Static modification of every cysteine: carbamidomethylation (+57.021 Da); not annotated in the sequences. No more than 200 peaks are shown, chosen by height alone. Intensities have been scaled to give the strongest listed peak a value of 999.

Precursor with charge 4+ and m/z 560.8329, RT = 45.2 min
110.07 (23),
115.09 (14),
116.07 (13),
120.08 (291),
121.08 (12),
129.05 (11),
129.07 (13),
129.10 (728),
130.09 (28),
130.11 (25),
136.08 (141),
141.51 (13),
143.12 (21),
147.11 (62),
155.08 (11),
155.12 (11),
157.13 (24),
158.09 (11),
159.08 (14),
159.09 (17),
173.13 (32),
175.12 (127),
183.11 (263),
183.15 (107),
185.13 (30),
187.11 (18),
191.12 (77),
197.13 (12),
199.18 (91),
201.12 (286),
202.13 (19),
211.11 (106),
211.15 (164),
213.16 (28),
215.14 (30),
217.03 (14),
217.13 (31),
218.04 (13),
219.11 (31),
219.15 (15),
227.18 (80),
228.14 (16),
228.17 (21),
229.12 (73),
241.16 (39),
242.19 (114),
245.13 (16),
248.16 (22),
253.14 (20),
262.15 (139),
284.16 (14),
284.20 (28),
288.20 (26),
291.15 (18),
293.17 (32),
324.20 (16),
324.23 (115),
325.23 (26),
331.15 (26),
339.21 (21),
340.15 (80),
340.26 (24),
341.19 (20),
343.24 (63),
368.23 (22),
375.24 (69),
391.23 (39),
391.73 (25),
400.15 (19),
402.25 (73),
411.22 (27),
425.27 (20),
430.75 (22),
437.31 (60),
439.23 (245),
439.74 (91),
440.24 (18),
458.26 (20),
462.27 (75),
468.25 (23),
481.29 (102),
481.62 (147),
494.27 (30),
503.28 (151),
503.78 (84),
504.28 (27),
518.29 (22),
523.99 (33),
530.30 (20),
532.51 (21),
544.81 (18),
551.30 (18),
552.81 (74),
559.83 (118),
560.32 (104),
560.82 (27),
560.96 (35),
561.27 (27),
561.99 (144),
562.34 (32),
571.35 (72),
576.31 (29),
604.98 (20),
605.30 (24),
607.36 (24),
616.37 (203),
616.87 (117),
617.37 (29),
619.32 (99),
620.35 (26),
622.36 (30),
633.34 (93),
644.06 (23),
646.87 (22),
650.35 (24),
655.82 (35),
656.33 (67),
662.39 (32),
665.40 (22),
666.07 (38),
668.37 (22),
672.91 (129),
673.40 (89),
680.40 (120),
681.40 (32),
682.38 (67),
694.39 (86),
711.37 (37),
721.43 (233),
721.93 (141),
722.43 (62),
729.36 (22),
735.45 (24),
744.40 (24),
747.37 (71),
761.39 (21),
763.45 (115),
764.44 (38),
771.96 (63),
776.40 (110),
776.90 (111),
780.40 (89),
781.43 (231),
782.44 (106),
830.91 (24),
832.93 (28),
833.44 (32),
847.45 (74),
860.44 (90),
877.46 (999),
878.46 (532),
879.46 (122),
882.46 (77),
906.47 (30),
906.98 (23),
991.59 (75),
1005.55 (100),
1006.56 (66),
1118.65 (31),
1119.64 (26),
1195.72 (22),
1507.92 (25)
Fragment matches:
* 120.08 = immonium F
* 121.08 = immonium F 13C
* 158.09 = y(1)-NH3
* 175.12 = y(1)
* 183.15 = int(PL-CO)
* 197.13 = int(LT-H2O)
* 199.18 = int(LI-CO)
* 201.12 = a(2)
* 202.13 = a(2) 13C
* 211.11 = b(2)-H2O
* 211.15 = int(PL)
* 215.14 = int(LT)
* 227.18 = int(LI)
* 228.17 = int(VK)
* 229.12 = b(2)
* 242.19 = int(KL)
* 245.13 = y(2)-NH3
* 262.15 = y(2)
* 284.16 = b(5)-H2O++
* 324.23 = int(PLI)
* 325.23 = int(PLI) 13C
* 340.15 = b(3)-H2O
* 340.26 = int(LIL)
* 341.19 = b(6)-NH3++
* 343.24 = int(KLT)
* 375.24 = y(3)
* 391.23 = b(7)-H2O++
* 391.73 = b(7)-H2O++ 13C
* 425.27 = int(LTPL)
* 439.23 = y(8)++
* 462.27 = y(4)
* 481.29 = y(13)+++
* 481.62 = y(13)+++ 13C
* 494.27 = y(9)-H2O++
* 503.28 = y(9)++
* 503.78 = y(9)++ 13C
* 504.28 = y(9)++ 13C2
* 576.31 = y(5)
* 607.36 = y(11)-H2O++
* 616.37 = y(11)++
* 616.87 = y(11)++ 13C
* 617.37 = y(11)++ 13C2
* 633.34 = y(6)
* 672.91 = y(12)++
* 680.40 = b(6)-H2O
* 681.40 = b(6)-H2O 13C
* 721.43 = y(13)++
* 721.93 = y(13)++ 13C
* 722.43 = y(13)++ 13C2
* 771.96 = y(14)++
* 780.40 = y(7)
* 860.44 = y(8)-NH3
* 877.46 = y(8)
* 878.46 = y(8) 13C
* 879.46 = y(8) 13C2
* 991.59 = b(9)-H2O
* 1005.55 = y(9)
* 1006.56 = y(9) 13C
* 1118.65 = y(10)
* 1119.64 = y(10) 13C
Proposed peptide: EVEVKLTPLILKPFGNSISR
Estimated probability: 99%
Also possible: -
PTMs: none | Theoretical neutral mass: 2239.2940 Da | Precursor mass error: +3.8 ppm | Protein: Delta(14)-sterol reductase LBR (LBR, Q14739) | Residues: 112-131 | Precursor neutral mass: 2239.302 Da | Order not shown by the fragments: E1-V2, E3-L6

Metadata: Species of origin: Homo sapiens. Cleaved with trypsin. Fragmented by HCD.